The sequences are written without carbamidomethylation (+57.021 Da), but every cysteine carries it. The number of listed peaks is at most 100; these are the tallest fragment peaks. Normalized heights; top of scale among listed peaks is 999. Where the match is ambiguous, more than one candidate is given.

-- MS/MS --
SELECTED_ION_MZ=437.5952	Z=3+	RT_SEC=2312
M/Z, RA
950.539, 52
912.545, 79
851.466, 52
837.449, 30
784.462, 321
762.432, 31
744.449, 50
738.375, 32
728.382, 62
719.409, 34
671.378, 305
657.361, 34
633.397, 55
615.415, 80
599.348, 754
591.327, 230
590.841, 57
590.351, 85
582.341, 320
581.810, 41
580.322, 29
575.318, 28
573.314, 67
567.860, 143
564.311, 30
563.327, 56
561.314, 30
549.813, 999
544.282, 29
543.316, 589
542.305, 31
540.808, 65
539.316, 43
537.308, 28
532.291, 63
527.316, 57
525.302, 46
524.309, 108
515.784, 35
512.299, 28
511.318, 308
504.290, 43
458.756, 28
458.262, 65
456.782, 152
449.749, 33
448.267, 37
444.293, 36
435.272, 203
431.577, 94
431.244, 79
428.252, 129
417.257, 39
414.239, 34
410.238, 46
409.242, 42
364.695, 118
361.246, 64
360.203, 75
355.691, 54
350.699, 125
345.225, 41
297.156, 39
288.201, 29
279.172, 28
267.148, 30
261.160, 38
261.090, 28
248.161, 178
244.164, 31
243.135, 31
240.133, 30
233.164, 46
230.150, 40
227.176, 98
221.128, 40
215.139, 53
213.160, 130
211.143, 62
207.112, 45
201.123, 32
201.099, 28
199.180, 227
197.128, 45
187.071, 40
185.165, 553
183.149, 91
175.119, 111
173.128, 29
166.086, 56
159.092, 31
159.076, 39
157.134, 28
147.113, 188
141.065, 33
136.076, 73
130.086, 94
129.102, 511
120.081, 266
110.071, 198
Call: IVGEKIFYLTK
Estimated probability: 99%
Other possibilities: nothing close
Calculated monoisotopic mass: 1309.7646 Da
Error: -0.6 ppm
Explained intensity: 51%
Observed mass: 1309.764 Da
What each peak is: 549.81 = y9++ | 599.35 = y10++ | 185.17 = a2 | 129.10 = y1-H2O | 784.46 = y6 | 671.38 = y5 | 120.08 = F immonium | 147.11 = y1 | 248.16 = y2 | 456.78 = y7++ | 213.16 = b2 | 428.25 = internal GEKI | 524.31 = y4 | 130.09 = y1-NH3 | 136.08 = Y immonium | 540.81 = y9-H2O++ | 361.25 = y3 | 527.32 = b5 | 590.84 = y10-NH3++ | 215.14 = internal LT | 950.54 = b8 | 233.16 = internal IF-CO | 197.13 = internal LT-H2O | 230.15 = y2-H2O | 187.07 = internal GE | 159.08 = internal GE-CO | 261.16 = internal IF | 448.27 = y7-NH3++ | 512.30 = y8-H2O++ | 537.31 = internal IFYL

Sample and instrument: Recorded for this sample: run type: standard. The fragmentation method was HCD. The sample consists of synthetic peptides.